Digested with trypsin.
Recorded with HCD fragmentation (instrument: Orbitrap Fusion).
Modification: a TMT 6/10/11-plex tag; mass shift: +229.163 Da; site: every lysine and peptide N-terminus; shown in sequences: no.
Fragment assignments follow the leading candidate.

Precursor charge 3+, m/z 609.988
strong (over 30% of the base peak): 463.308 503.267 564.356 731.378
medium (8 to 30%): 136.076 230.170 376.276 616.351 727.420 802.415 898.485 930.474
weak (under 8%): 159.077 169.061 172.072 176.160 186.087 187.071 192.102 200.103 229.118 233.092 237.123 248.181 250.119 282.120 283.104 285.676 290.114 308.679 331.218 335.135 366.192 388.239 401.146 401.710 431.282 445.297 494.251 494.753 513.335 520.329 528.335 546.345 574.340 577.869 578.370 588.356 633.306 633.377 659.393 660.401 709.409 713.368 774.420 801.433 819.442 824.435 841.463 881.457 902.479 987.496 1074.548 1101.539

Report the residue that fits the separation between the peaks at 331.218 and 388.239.
The spacing of 57.021 matches glycine (G), whose residue mass is 57.021.

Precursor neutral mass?
1826.942 Da, where the mass equals 3 times (m/z − 1.00728).

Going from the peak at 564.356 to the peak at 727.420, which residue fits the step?
The residue matching the gap of 163.064 is tyrosine (Y), residue mass 163.063.

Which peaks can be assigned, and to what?
376.28: y1 | 463.31: y2 | 564.36: y3 | 727.42: y4 | 841.46: y5 | 898.49: y6 | 331.22: b1 | 388.24: b2 | 503.27: b3 | 616.35: b4 | 731.38: b5 | 802.42: b6 | 930.47: b7 | 987.50: b8 | 1101.54: b9 | 445.30: y2-H2O | 546.35: y3-H2O | 709.41: y4-H2O | 824.44: y5-NH3 | 881.46: y6-NH3 | 713.37: b5-H2O | 588.36: a4 | 774.42: a6 | 902.48: a7 | 159.08: int. DA-CO | 172.07: int. GN | 186.09: int. QG | 187.07: int. DA | 200.10: int. AQ | 229.12: int. DI | 335.14: int. GNY | 136.08: Y immonium | 230.17: cleaved tag

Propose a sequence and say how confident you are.
TGDIDAQGNYTSK
Reliability: 0.99
Other contenders: nothing close

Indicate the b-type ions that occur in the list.
b1, b2, b3, b4, b5, b6, b7, b8 and b9.

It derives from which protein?
Acyl-coenzyme A oxidase (Acox3, B7Z028), residues 308 to 320.

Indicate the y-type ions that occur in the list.
y1, y2, y3, y4, y5 and y6.